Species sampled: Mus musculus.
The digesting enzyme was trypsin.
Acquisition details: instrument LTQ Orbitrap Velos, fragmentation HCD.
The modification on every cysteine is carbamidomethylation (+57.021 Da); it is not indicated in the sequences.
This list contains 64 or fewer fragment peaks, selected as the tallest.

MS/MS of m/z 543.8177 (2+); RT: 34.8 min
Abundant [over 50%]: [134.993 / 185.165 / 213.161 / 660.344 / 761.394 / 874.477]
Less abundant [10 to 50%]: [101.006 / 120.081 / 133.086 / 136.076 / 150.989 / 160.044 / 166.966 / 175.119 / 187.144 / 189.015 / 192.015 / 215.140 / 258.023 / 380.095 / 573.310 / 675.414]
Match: LVLTSQAQAR - very high
PTMs: none | Precursor mass error: +1.4 ppm | Backbone bonds with an ion: 5 of 9 | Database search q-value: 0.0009 | Protein: E1A binding protein p400 (Ep400, F6R9G0) | Residues: 250-259 | Species: Mus musculus
Peak labels:
175.119: y1
185.165: a2
187.144: internal LT-CO
213.161: b2
215.140: internal LT
573.310: y5
660.344: y6
761.394: y7
874.477: y8